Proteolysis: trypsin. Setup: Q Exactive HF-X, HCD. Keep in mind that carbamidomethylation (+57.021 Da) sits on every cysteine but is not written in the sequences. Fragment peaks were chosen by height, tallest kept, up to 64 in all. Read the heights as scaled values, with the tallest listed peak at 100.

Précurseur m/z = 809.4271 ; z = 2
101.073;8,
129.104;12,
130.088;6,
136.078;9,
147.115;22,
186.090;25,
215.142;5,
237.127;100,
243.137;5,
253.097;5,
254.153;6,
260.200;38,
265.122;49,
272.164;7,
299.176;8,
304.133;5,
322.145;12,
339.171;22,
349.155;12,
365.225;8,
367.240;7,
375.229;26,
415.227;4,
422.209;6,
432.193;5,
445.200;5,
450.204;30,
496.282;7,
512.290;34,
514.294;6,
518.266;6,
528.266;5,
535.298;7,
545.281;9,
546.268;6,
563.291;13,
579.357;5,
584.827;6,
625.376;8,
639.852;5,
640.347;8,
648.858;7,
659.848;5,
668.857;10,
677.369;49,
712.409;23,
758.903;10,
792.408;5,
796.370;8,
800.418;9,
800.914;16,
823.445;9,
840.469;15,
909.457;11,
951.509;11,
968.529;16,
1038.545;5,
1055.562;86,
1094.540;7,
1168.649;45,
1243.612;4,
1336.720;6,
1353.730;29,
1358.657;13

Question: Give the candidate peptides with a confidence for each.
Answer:
1. TYGQLSQQSLHDLK, secure

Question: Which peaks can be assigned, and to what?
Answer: 101.073 (imm. Q) | 129.104 (y1-H2O) | 130.088 (y1-NH3) | 136.078 (imm. Y) | 147.115 (y1) | 186.090 (internal GQ) | 237.127 (a2) | 253.097 (internal HD) | 260.200 (y2) | 265.122 (b2) | 299.176 (internal GQL) | 304.133 (b3-H2O) | 322.145 (b3) | 349.155 (internal YGQ) | 375.229 (y3) | 422.209 (a4) | 432.193 (b4-H2O) | 450.204 (b4) | 512.290 (y4) | 535.298 (a5) | 545.281 (b5-H2O) | 546.268 (b5-NH3) | 563.291 (b5) | 584.827 (y10 2+) | 625.376 (y5) | 639.852 (y11-H2O 2+) | 640.347 (y11-NH3 2+) | 648.858 (y11 2+) | 668.857 (y12-NH3 2+) | 677.369 (y12 2+) | 712.409 (y6) | 758.903 (y13 2+) | 800.418 (parent-H2O 2+) | 800.914 (parent-NH3 2+) | 823.445 (y7-NH3) | 840.469 (y7) | 951.509 (y8-NH3) | 968.529 (y8) | 1038.545 (y9-NH3) | 1055.562 (y9) | 1168.649 (y10) | 1353.730 (y12) | 1358.657 (b12)

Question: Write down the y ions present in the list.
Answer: y1, y2, y3, y4, y5, y6, y7, y8, y9, y10, y11, y12 and y13.

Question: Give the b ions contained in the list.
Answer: b2, b3, b4, b5 and b12.

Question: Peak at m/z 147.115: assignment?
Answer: Assignment for m/z 147.115: y1, i.e. the last residue (K), charge 1+.

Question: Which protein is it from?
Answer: Cysteine--tRNA ligase (cysS, A0A1D2LV38, Brochothrix thermosphacta), residues 151 to 164.